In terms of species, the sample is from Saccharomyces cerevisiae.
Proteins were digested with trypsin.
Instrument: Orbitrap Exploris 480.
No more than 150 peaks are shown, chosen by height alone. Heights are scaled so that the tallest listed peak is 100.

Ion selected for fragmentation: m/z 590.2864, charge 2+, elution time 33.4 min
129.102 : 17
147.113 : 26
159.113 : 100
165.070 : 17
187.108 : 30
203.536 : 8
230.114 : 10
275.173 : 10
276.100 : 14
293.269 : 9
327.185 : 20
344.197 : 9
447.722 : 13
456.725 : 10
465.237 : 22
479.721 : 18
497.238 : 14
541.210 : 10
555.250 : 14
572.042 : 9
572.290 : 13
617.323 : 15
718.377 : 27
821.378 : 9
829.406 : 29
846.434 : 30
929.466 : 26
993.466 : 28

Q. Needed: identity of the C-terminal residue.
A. Lysine, K.

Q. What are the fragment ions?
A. {"159.113": "a2", "187.108": "b2", "846.434": "y7", "829.406": "y7-NH3", "993.466": "y8", "718.377": "y6", "929.466": "y8-CH4SO", "147.113": "y1", "465.237": "y8-CH4SO^2+", "129.102": "y1-H2O", "617.323": "y5", "497.238": "y8^2+", "276.100": "int. M(ox)Q", "230.114": "int. QT", "275.173": "y2"}

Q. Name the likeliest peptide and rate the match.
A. SVM(ox)QTDNLQK
Certainty: confident, 99%
Runners-up: none

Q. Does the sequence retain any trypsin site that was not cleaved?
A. It has none.

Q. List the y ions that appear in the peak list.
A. y1, y2, y5, y6, y7 and y8.

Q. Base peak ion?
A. The ion at m/z 159.113 is a2, corresponding to the first 2 residues (SV), charge 1+, minus CO.

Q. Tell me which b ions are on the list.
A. b2.